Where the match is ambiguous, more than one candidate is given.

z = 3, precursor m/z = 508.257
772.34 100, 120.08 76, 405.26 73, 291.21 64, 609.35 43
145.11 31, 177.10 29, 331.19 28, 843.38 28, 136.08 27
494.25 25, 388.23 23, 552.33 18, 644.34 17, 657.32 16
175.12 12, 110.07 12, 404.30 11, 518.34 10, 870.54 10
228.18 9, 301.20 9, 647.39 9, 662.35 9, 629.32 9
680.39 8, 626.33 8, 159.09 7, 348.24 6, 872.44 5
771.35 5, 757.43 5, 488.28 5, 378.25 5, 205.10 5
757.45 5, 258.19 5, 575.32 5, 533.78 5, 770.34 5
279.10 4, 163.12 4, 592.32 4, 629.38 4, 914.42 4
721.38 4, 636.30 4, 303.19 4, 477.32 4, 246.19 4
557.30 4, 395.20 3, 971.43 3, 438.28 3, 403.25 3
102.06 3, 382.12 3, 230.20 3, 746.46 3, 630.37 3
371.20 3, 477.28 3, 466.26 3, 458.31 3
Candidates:
#1 [iTRAQ4plex]-WYYN[Deamidated]AAGFNK[iTRAQ4plex] 0.99
Modifications: an iTRAQ 4-plex tag on the N-terminus, deamidation on N4 and an iTRAQ 4-plex tag on K10; Elemental formula: C68[13C]6H99N15[15N]2O18; Calculated mass: 1521.7496 Da; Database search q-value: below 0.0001; Source protein: Cytochrome b-c1 complex subunit 7 (Uqcrb, Q9D855); Species: Mus musculus; Measured neutral mass: 1521.749 Da
Ions assigned:
772.34	b4
120.08	F immonium
405.26	y2
291.21	y1
609.35	y4
145.11	tag ion
177.10	internal GF-28
331.19	b1
843.38	b5
136.08	Y immonium
494.25	b2
388.23	y2-17
552.33	y3
657.32	b3
629.32	a3
680.39	y5
159.09	W immonium
205.10	internal GF
279.10	internal YN[Deamidated]
592.32	y4-17
914.42	b6
303.19	a1
971.43	b7
466.26	a2

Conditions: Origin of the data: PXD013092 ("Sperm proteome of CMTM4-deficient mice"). The specimen is from Mus musculus. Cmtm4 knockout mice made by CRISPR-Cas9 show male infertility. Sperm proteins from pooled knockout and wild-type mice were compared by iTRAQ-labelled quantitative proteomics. The sample: material: sperm; itraq mix: Cmtm4 knockout and wild type. Protease: trypsin. The spectra were recorded on Q Exactive.